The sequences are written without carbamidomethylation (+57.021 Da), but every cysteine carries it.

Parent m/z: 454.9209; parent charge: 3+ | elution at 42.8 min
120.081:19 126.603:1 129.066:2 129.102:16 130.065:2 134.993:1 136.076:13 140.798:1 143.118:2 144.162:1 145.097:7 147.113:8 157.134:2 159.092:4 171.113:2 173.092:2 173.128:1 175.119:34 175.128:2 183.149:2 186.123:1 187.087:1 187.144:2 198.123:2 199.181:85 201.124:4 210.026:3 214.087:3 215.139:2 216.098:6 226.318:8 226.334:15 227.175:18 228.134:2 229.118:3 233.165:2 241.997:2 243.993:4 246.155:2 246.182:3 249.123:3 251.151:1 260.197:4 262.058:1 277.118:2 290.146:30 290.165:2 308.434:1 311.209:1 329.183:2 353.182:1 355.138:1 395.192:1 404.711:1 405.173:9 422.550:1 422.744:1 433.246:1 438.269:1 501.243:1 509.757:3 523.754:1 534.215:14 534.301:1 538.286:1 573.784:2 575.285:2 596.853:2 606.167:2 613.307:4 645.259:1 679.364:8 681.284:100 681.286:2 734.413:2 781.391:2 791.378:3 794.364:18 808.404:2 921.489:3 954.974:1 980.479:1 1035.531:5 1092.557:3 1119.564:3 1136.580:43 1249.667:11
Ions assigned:
175.119  y1
679.364  y5
808.404  y6
404.711  y6++
921.489  y7
1035.531  y8
1136.580  y9
1249.667  y10
227.175  b2
791.378  y6-NH3
509.757  y8-NH3++
1119.564  y9-NH3
199.181  a2
329.183  internal-ITN
136.076  immonium Y
Shortlist:
1) IITNLENAYRR, 99%
Chemical formula: C59H99N19O18 | Theoretical neutral mass: 1361.7415 Da | Matched intensity: 39% | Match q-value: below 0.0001 | Observed mass: 1361.741 Da | Order taken from the database: N7-R10
Another precursor seems to contribute: IIFEDDR (2+, m/z 454.23): y2 290.146, y3 405.173, y4 534.215, y5 681.284, y6 794.364

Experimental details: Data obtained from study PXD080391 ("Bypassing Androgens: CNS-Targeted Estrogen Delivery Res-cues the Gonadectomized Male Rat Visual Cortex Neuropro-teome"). The material is from Rattus norvegicus. The sample: strain: Brown Norway; material: visual cortex; treatment: orchiectomy. Peptides were produced with trypsin as the protease. The measurements were made on Orbitrap Exploris 480.